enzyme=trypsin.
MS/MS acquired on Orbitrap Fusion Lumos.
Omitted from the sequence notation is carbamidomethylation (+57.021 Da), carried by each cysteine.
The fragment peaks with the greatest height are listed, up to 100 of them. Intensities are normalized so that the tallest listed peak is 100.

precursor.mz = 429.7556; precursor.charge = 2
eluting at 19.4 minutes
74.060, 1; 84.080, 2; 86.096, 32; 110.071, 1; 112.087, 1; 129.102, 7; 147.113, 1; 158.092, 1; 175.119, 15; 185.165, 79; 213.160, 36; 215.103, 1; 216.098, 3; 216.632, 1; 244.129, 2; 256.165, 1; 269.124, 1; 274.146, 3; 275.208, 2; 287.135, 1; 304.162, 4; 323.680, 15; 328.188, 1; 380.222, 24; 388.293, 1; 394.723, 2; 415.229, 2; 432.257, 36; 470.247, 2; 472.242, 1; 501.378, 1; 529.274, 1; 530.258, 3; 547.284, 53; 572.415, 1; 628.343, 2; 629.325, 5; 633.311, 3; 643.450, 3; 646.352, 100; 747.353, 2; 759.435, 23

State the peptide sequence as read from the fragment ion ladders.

From precursor m/z 429.7556 and charge 2+, the neutral mass comes to 857.497 Da.

y ladder from the C-terminus, baseline water + proton = 19.018:
y1 175.119: +156.101 = R
y2 304.162: +129.043 = E
y3 432.257: +128.095 = K
y4 547.284: +115.027 = D
y5 646.352: +99.068 = V
y6 759.435: +113.083 = L/I
Mass difference, last y ion to MH+: 99.07 = V

The matched peptide reads VLVDKER and has a calculated mass of 857.497 Da. Note that the steps do not separate L from I.

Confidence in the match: 99%
Fragment ions:
84.080  imm K-17
86.096  imm L/I
112.087  imm R-17
158.092  y1-17
175.119  y1
185.165  a2
213.160  b2
215.103  internal-VD
244.129  internal-DK
274.146  y4^2
287.135  y2-17
304.162  y2
323.680  y5^2
328.188  internal-LVD
380.222  y6^2
415.229  y3-17
432.257  y3
472.242  internal-VDKE
529.274  y4-18
530.258  y4-17
547.284  y4
628.343  y5-18
629.325  y5-17
646.352  y5
759.435  y6
Likely also present: TNAAIIKK, 2+, precursor 429.77. Ions: y1 147.113, b2 216.098, y2 275.208, y3 388.293, y4 501.378, y5 572.415, y6 643.450